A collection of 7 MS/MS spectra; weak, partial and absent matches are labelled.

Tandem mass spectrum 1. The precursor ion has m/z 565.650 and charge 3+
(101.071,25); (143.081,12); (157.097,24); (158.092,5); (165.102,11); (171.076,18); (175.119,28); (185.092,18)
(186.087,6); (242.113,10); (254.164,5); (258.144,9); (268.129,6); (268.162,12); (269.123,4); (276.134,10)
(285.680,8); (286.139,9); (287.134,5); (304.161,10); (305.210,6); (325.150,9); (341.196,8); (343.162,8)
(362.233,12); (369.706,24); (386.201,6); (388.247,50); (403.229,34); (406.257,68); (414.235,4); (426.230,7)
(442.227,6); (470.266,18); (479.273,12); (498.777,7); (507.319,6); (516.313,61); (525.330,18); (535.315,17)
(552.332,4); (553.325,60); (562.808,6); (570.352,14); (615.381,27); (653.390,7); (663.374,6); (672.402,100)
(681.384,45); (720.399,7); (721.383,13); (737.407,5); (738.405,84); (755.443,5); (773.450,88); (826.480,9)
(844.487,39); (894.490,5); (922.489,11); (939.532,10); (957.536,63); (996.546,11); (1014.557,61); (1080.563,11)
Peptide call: [iTRAQ8plex]-TFQGP[Oxidation]ATGVIVER
Confidence in the match: probable, 90%
Backbone bonds with an ion: 12 of 12 | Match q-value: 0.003 | Protein match: Ribulose bisphosphate carboxylase large chain (rbcL, Q9TK52)
Ions assigned:
  175.119 y1
  304.161 y2
  403.229 y3
  516.313 y4
  615.381 y5
  672.402 y6
  773.450 y7
  844.487 y8
  957.536 y9
  479.273 y9++
  1014.557 y10
  406.257 b1
  553.325 b2
  681.384 b3
  738.405 b4
  922.489 b6
  1080.563 b8
  158.092 y1-NH3
  287.134 y2-NH3
  386.201 y3-NH3
  755.443 y7-H2O
  826.480 y8-H2O
  414.235 y8-NH3++
  939.532 y9-H2O
  470.266 y9-H2O++
  996.546 y10-H2O
  498.777 y10-H2O++
  562.808 y11-H2O++
  535.315 b2-H2O
  663.374 b3-H2O
  720.399 b4-H2O
  721.383 b4-NH3
  525.330 a2
  653.390 a3
  143.081 GP[Oxidation]-CO internal
  157.097 GV internal
  171.076 GP[Oxidation] internal
  185.092 P[Oxidation]A internal
  186.087 QG internal
  242.113 GP[Oxidation]A internal
  258.144 TGV internal
  268.129 P[Oxidation]AT-H2O internal
  276.134 FQ internal
  286.139 P[Oxidation]AT internal
  343.162 GP[Oxidation]AT internal
  442.227 P[Oxidation]ATGV internal
  101.071 imm(Q)
  305.210 whole tag

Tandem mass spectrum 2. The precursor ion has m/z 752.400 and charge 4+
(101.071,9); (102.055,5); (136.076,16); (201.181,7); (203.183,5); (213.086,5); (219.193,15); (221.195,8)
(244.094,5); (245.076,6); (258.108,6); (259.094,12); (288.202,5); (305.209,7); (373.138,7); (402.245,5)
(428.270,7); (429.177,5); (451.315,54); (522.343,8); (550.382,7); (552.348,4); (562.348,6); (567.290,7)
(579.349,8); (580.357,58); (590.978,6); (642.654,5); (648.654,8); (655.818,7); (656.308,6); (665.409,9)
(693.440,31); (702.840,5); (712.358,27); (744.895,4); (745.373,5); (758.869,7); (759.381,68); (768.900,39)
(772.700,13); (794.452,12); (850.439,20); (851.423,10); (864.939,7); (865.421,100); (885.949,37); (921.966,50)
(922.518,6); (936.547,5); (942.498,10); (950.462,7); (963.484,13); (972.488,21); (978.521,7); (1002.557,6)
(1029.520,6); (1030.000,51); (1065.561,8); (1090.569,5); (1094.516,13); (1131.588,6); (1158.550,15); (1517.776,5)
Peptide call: [iTRAQ8plex]-NRVADSTM[Oxidation]DLLYALAEQQ[Deamidated]DVK[iTRAQ8plex] with an M+1 precursor
Confidence in the match: favoured, 75%
Alternatives: [iTRAQ8plex]-NRVADSTM[Oxidation]DLLYALAEQQDVK[iTRAQ8plex] with an M+2 precursor (outside chance, 10%); [iTRAQ8plex]-NRVADSTM[Oxidation]DLLYALAEQ[Deamidated]QDVK[iTRAQ8plex] with an M+1 precursor (outside chance, 5%)
Deamidation and a 13C precursor both add about 1 Da.
Ions assigned for the leading candidate:
  451.315 y1
  550.382 y2
  665.409 y3
  794.452 y4
  922.518 y5
  655.818 b9++
  712.358 b10++
  768.900 b11++
  850.439 b12++
  885.949 b13++
  942.498 b14++
  101.071 imm(Q)
  102.055 imm(E)
  136.076 imm(Y)
  305.209 whole tag

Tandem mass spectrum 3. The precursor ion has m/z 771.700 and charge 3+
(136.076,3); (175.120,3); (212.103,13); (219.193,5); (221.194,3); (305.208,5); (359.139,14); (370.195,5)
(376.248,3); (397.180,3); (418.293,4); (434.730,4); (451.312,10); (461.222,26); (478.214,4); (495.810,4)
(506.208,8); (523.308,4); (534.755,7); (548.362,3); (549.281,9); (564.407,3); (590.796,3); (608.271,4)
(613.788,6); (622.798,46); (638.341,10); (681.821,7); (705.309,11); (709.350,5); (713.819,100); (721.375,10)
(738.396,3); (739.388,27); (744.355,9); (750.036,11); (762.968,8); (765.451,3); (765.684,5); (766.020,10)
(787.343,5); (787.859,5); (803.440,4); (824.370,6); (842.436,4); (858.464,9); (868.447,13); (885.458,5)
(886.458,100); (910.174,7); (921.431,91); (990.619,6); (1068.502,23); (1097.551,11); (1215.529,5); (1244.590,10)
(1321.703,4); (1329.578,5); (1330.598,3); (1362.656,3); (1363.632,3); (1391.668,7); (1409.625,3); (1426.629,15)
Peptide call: [iTRAQ8plex]-AFDTFPNM[Oxidation]FPDEQ[Deamidated]YLR with an M+1 precursor
Confidence in the match: probable, 90%
Backbone bonds with an ion: 12 of 15 | Protein match: Uncharacterized protein (PTTT1_LOCUS40178, A0A8J9TA90)
Ions assigned:
  175.120 y1
  709.350 y5
  824.370 y6
  921.431 y7
  461.222 y7++
  1068.502 y8
  534.755 y8++
  1215.529 y9
  608.271 y9++
  1329.578 y10
  1426.629 y11
  713.819 y11++
  787.343 y12++
  376.248 b1
  523.308 b2
  638.341 b3
  739.388 b4
  886.458 b5
  1097.551 b7
  1244.590 b8
  1391.668 b9
  1409.625 y11-NH3
  681.821 y11-CH4SO++
  705.309 y11-NH3++
  721.375 b4-H2O
  868.447 b5-H2O
  858.464 a5
  750.036 precursor-CH4SO+++
  765.684 precursor-NH3+++
  212.103 PN internal
  359.139 PNM[Oxidation] internal
  506.208 FPNM[Oxidation] internal
  136.076 imm(Y)
  766.020 precursor-NH3+++ M+1

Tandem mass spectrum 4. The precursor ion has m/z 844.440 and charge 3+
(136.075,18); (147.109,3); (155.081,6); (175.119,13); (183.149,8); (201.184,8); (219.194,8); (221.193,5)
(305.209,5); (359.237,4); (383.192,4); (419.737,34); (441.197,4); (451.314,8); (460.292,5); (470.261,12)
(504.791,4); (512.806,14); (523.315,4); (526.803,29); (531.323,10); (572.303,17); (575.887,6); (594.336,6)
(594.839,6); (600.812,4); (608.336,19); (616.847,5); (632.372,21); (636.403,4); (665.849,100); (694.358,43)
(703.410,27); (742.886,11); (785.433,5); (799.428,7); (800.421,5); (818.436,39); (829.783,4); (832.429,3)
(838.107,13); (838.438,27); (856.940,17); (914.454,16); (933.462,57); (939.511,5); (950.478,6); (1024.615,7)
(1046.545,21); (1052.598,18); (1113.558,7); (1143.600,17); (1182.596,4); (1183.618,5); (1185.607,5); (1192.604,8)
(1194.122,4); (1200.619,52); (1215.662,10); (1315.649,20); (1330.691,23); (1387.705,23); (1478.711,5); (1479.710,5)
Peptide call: [iTRAQ8plex]-YRVDTLYDGPLDDATATAIR with an M+1 precursor
Confidence in the match: secure, 99%
Backbone bonds with an ion: 15 of 19 | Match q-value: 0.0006 | Protein match: Tr-type G domain-containing protein (PTTT1_LOCUS10886, A0A8J9X1A3)
Ions assigned:
  175.119 y1
  359.237 y3
  460.292 y4
  531.323 y5
  632.372 y6
  703.410 y7
  818.436 y8
  933.462 y9
  1046.545 y10
  1143.600 y11
  572.303 y11++
  1200.619 y12
  600.812 y12++
  1315.649 y13
  1478.711 y14
  419.737 b4++
  939.511 b5
  470.261 b5++
  1052.598 b6
  526.803 b6++
  1215.662 b7
  608.336 b7++
  1330.691 b8
  665.849 b8++
  1387.705 b9
  694.358 b9++
  742.886 b10++
  799.428 b11++
  856.940 b12++
  914.454 b13++
  800.421 y8-H2O
  1182.596 y12-H2O
  838.107 precursor-H2O+++
  838.438 precursor-NH3+++
  155.081 GP internal
  383.192 DGPL internal
  441.197 PLDD internal
  136.075 imm(Y)
  305.209 whole tag
  1479.710 y14 M+1

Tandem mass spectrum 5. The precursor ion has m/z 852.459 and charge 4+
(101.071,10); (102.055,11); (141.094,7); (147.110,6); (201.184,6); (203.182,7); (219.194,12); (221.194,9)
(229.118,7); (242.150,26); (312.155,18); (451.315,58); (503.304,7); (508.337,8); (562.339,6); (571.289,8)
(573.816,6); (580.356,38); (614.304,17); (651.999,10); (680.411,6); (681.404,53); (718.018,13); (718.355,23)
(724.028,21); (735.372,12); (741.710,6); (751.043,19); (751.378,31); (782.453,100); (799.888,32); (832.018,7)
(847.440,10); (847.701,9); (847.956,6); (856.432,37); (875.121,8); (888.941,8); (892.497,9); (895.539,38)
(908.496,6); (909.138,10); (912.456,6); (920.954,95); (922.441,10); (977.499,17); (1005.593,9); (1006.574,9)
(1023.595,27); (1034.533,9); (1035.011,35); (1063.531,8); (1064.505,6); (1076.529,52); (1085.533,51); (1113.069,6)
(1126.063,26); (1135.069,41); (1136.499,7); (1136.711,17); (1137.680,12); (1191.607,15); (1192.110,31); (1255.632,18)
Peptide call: [iTRAQ8plex]-M[Oxidation]NRYGLLADDELELDTVLQLTTQ[Deamidated]K[iTRAQ8plex] with an M+2 precursor
Confidence in the match: probable, 90%
Backbone bonds with an ion: 14 of 23 | Protein match: Small ribosomal subunit protein uS4 N-terminal domain-containing protein (PTTT1_LOCUS29513, A0A8J9X856)
Ions assigned:
  451.315 y1
  580.356 y2
  681.404 y3
  782.453 y4
  895.539 y5
  1023.595 y6
  735.372 b10++
  799.888 b11++
  856.432 b12++
  920.954 b13++
  977.499 b14++
  1035.011 b15++
  1085.533 b16++
  1135.069 b17++
  1191.607 b18++
  1255.632 b19++
  1005.593 y6-H2O
  1006.574 y6-NH3
  503.304 y6-H2O++
  912.456 b13-NH3++
  1076.529 b16-H2O++
  1126.063 b17-H2O++
  847.440 precursor-H2O++++
  847.701 precursor-NH3++++
  229.118 LD internal
  242.150 LQ internal
  101.071 imm(Q)
  102.055 imm(E)
  847.956 precursor-NH3++++ M+1
  1192.110 b18++ M+1

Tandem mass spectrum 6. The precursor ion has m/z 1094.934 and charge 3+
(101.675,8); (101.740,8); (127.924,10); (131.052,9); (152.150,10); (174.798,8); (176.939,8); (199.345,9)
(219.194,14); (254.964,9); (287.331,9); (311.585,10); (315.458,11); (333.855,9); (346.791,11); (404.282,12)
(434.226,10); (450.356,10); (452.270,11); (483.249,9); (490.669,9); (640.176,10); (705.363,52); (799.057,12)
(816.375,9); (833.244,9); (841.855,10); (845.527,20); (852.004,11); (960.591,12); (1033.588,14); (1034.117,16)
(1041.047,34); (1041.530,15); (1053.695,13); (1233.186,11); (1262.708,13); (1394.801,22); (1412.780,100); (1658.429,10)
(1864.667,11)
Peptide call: [iTRAQ8plex]-VQSLLDSSQM[Oxidation]VFTIPAGSITVAQTQALR with an M+1 precursor
Confidence in the match: uncertain, 60%
Ions assigned:
  1412.780 y14
  404.282 b1
  845.527 b5
  1262.708 b9
  1394.801 y14-H2O

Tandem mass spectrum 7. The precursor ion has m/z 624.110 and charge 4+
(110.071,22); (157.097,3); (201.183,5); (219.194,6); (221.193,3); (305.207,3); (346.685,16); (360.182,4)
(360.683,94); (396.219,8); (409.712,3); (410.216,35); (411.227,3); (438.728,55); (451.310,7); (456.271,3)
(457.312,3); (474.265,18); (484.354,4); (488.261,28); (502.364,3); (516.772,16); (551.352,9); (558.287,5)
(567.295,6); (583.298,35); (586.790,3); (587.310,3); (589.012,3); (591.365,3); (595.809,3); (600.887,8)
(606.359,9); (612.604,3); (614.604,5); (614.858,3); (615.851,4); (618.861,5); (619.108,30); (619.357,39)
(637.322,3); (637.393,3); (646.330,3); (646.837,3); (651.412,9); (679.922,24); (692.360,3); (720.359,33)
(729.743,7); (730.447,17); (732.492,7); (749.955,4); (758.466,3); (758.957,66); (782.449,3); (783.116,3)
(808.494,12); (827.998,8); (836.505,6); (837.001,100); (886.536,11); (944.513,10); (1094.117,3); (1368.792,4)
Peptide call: [iTRAQ8plex]-YDHVGVGTGTVVNRPAIK[iTRAQ8plex] with an M+2 precursor
Confidence in the match: secure, 99%
Backbone bonds with an ion: 11 of 17 | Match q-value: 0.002 | Protein match: Geranylgeranyl diphosphate reductase, chloroplastic (PTTT1_LOCUS1495, A0A8J9T4A5)
Ions assigned:
  732.492 y4
  551.352 y7++
  600.887 y8++
  651.412 y9++
  679.922 y10++
  730.447 y11++
  758.957 y12++
  808.494 y13++
  837.001 y14++
  886.536 y15++
  591.365 y15+++
  583.298 b2
  720.359 b3
  360.683 b3++
  410.216 b4++
  438.728 b5++
  488.261 b6++
  516.772 b7++
  567.295 b8++
  595.809 b9++
  646.330 b10++
  587.310 b14+++
  749.955 y12-H2O++
  827.998 y14-H2O++
  558.287 b8-H2O++
  637.322 b10-H2O++
  692.360 a3
  619.108 precursor-H2O++++
  619.357 precursor-NH3++++
  157.097 VG internal
  110.071 imm(H)
  646.837 b10++ M+1

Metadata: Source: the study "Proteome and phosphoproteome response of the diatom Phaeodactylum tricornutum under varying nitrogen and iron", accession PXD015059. The sample analysed here came from Phaeodactylum tricornutum. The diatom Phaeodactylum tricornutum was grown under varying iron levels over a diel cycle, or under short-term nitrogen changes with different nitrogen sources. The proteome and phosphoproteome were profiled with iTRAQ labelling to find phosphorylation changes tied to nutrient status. Enzymatic digestion was performed using trypsin. For these measurements the instrument was LTQ Orbitrap Velos.